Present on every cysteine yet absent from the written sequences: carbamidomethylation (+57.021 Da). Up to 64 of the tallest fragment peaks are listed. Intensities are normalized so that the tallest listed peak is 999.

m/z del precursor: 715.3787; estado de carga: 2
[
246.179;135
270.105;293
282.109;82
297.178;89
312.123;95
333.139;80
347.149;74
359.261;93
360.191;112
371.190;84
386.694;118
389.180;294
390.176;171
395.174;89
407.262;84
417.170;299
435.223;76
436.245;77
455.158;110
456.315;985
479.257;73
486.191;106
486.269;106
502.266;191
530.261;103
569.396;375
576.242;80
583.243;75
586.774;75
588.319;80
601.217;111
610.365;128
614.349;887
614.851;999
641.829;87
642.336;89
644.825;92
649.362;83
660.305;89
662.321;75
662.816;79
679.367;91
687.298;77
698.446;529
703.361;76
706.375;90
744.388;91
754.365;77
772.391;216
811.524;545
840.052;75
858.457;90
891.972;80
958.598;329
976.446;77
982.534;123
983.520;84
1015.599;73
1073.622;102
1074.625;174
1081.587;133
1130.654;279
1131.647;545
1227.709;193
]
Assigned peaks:
246.179 y2 +VK
359.261 y3 +I
456.315 y4 +P
569.396 y5 +L
698.446 y6 +E
811.524 y7 +L
958.598 y8 +F
1073.622 y9 +D
1130.654 y10 +G
1227.709 y11 +P
614.349 y11 2+
649.362 y12-NH3 2+
282.109 b3-H2O
601.217 b6-H2O
706.375 prec-H2O 2+
270.105 int PGD
530.261 int PGDFL
614.851 y11 2+ 13C
Leading candidate: DSPGDFLELPIVK, probability 99%
Mass error: -5.0 ppm | Intensity explained: 54% | Cleavages seen: 10 of 12 | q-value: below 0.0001 | Species: Mus musculus | Neutral mass: 1428.743 Da

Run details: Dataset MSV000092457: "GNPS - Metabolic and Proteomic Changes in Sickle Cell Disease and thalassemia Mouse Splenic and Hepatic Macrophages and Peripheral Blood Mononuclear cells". Sample species: Mus musculus. Macrophages isolated from spleen and liver, plus peripheral blood mononuclear cells, from mice; metabolomic and proteomic LC-MS on a timsTOF Pro 2. Experimental condition: material: spleen macrophages; health: beta-thalassemia; genotype: Hbbth3/+ (heterozygous beta1/beta2 globin deletion). enzyme=trypsin. MS/MS acquired on timsTOF Pro 2.